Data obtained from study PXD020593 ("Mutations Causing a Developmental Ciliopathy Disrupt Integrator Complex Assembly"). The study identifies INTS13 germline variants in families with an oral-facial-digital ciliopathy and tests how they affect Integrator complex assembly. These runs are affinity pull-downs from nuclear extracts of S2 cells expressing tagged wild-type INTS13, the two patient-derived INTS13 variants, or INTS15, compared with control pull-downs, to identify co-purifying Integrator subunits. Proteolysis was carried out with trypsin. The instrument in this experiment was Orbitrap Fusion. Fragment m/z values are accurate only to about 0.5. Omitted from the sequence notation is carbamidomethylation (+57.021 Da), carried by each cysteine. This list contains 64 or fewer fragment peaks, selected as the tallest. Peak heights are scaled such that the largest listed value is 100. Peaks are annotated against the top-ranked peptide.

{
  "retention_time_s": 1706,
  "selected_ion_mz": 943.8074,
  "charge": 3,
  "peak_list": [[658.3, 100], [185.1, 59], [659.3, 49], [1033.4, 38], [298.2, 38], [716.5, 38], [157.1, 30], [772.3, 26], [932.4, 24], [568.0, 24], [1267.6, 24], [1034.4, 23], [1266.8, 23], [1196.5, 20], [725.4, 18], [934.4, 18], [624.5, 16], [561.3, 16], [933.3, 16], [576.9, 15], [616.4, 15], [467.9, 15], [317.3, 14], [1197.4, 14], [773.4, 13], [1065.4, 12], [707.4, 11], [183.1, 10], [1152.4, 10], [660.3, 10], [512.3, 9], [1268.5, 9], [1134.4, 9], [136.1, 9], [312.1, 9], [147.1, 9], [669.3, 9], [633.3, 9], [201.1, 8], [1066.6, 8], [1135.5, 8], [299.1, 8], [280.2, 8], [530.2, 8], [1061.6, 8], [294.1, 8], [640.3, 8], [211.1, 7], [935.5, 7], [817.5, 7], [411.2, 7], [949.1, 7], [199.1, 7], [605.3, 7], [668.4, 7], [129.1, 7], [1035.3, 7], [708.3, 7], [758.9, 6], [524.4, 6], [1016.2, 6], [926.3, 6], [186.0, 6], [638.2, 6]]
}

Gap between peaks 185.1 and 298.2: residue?
The gap comes to 113.1. The residue that fits is leucine or isoleucine (L/I), residue mass 113.1.

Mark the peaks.
658.3 [y6], 185.1 [b2], 659.3 [y6 iso1], 1033.4 [y9], 298.2 [b3], 716.5 [b14-H2O(2+)], 157.1 [a2], 772.3 [y7], 932.4 [y8], 1267.6 [y11], 1034.4 [y9 iso1], 1266.8 [y23(2+)], 1196.5 [y10], 725.4 [b14(2+) or y13-H2O(2+)], 561.3 [y5], 933.3 [y8 iso1], 616.4 [b12(2+)], 317.3 [y3], 1197.4 [y10 iso1], 773.4 [y7 iso1], 1268.5 [y11 iso1], 136.1 [imm Y], 147.1 [y1], 280.2 [b3-H2O], 1061.6 [y19(2+)], 640.3 [y6-H2O], 817.5 [b16(2+)], 129.1 [y1-H2O]

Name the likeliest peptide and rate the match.
SPIPTIVGHTNNMSIAYTCNPPFGLK - confident

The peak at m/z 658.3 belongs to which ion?
Identity of m/z 658.3: y6 - the last 6 residues (PPFGLK), charge 1+.

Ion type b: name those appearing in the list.
b2, b3, b12 and b16.

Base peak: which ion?
Assignment for m/z 658.3: y6, i.e. the last 6 residues (PPFGLK), charge 1+.

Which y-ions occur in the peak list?
y1, y3, y5, y6, y7, y8, y9, y10, y11, y19 and y23.